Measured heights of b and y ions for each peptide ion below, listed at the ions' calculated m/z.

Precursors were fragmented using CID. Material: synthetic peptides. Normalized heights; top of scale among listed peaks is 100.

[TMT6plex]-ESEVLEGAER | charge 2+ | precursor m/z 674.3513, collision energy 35
359.2128 19 b(1)
432.2201 83 y(4)
446.2448 8 b(2)
561.2627 8 y(5)
575.2874 71 b(3)
773.4152 35 y(7)
787.4399 46 b(5)
902.4578 12 y(8)
916.4825 100 b(6)
973.5040 17 b(7)
989.4898 42 y(9)
1044.5410 25 b(8)
1173.5836 42 b(9)

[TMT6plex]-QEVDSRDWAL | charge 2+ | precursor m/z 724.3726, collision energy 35
358.2288 4 b(1)
472.7536 3 b(6)++
487.2714 11 b(2)
530.2670 34 b(7)++
545.7618 1 y(9)++
586.3398 10 b(3)
623.3067 9 b(8)++
658.8253 25 b(9)++
660.3464 3 y(5)
701.3668 100 b(4)
747.3784 89 y(6)
788.3987 2 b(5)
862.4053 3 y(7)
961.4738 6 y(8)
1059.5269 1 b(7)
1090.5164 5 y(9)

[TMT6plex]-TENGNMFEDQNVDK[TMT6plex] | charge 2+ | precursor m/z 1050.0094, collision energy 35
331.2179 7 b(1)
376.2757 69 y(1)
460.2605 10 b(2)
491.3027 19 y(2)
574.3034 10 b(3)
590.3711 7 y(3)
631.3249 7 b(4)
704.4140 10 y(4)
745.3678 24 b(5)
763.3613 2 y(11)++
820.3828 7 y(12)++
832.4726 57 y(5)
876.4083 26 b(6)
884.9041 7 y(13)++
947.4995 31 y(6)
1023.4767 29 b(7)
1076.5421 14 y(7)
1152.5193 24 b(8)
1223.6106 21 y(8)
1267.5463 100 b(9)
1354.6510 10 y(9)
1395.6049 12 b(10)
1468.6940 5 y(10)
1509.6477 10 b(11)
1525.7155 12 y(11)
1608.7162 10 b(12)
1639.7583 12 y(12)
1723.7430 55 b(13)
1768.8009 2 y(13)

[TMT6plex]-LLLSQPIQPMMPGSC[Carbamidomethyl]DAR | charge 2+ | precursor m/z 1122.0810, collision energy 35
343.2543 9 b(1)
456.3383 27 b(2)
521.2137 1 y(4)
569.4224 29 b(3)
608.2457 1 y(5)
625.2598 1 y(11)++
656.4544 22 b(4)
665.2672 3 y(6)
762.3199 48 y(7)
784.5130 72 b(5)
881.5658 4 b(6)
893.3604 10 y(8)
894.4155 2 y(16)++
994.6498 23 b(7)
1024.4009 4 y(9)
1122.7084 3 b(8)
1249.5122 11 y(11)
1350.8016 8 b(10)
1362.5963 4 y(12)
1459.6490 100 y(13)
1481.8422 22 b(11)
1587.7076 7 y(14)
1674.7396 21 y(15)
1787.8237 9 y(16)
1900.9078 5 y(17)
1998.0060 9 b(16)

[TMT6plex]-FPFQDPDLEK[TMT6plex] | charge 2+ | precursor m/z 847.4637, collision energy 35
376.2757 13 y(1)
377.2386 29 b(1)
474.2914 1 b(2)
505.3183 5 y(2)
618.4024 43 y(3)
621.3598 4 b(3)
733.4293 2 y(4)
749.4184 8 b(4)
830.4821 100 y(5)
864.4453 84 b(5)
945.5090 9 y(6)
1073.5676 3 y(7)
1076.5250 24 b(7)
1189.6091 2 b(8)
1220.6360 2 y(8)
1317.6888 45 y(9)
1318.6517 29 b(9)

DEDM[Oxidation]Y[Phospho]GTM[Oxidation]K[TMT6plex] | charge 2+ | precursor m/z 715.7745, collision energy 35
245.0768 1 b(2)
360.1038 6 b(3)
376.2757 59 y(1)
462.7086 1 y(5)++
507.1392 13 b(4)
523.3112 38 y(2)
536.2263 47 y(6)++
593.7398 100 y(7)++
624.3588 19 y(3)
658.2610 14 y(8)++
681.3802 83 y(4)
750.1688 34 b(5)
807.1903 8 b(6)
908.2380 13 b(7)
924.4099 35 y(5)
1055.2733 16 b(8)
1071.4453 3 y(6)
1186.4723 2 y(7)

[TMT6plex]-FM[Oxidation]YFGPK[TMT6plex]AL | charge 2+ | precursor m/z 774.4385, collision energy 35
377.2386 33 b(1)
657.4497 33 y(4)
673.3726 67 b(7)++
708.8911 100 b(8)++
714.4711 100 y(5)
834.4058 33 b(4)
861.5396 67 y(6)
1024.6029 33 y(7)

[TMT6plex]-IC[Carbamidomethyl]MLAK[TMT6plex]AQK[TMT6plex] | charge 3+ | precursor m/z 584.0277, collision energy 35
188.6415 3 y(1)++
343.2543 18 b(1)
376.2757 24 y(1)
466.8183 13 y(4)++
502.3369 21 y(5)++
503.2849 12 b(2)
504.3343 27 y(2)
558.8789 23 y(6)++
575.3714 34 y(3)
588.3559 10 b(6)++
623.8745 28 b(7)++
634.3254 10 b(3)
687.9037 24 b(8)++
704.4144 100 y(8)++
747.4095 12 b(4)
818.4466 9 b(5)
932.6293 5 y(4)
1003.6664 5 y(5)
1116.7505 1 y(6)
1175.7045 1 b(6)
1246.7416 1 b(7)
1247.7910 1 y(7)

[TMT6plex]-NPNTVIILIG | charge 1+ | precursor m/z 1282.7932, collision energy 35
555.3088 2 b(3)
656.3565 4 b(4)
755.4249 16 b(5)
868.5090 34 b(6)
939.5873 1 y(9)
981.5930 50 b(7)
1094.6771 80 b(8)
1207.7612 100 b(9)

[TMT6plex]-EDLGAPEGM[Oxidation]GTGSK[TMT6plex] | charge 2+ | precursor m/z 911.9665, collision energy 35
359.2128 8 b(1)
376.2757 4 y(1)
463.3078 5 y(2)
474.2397 64 b(2)
520.3292 11 y(3)
554.7789 2 y(9)++
587.3238 15 b(3)
621.3769 3 y(4)
644.3453 30 b(4)
678.3984 16 y(5)
715.3824 100 b(5)
812.4351 2 b(6)
825.4338 1 y(6)
882.4553 29 y(7)
941.4777 36 b(7)
998.4992 3 b(8)
1011.4978 2 y(8)
1108.5505 60 y(9)
1145.5345 5 b(9)
1179.5876 9 y(10)
1202.5560 3 b(10)
1236.6091 15 y(11)
1303.6038 3 b(11)
1349.6932 26 y(12)
1360.6252 1 b(12)
1447.6572 1 b(13)
1464.7202 4 y(13)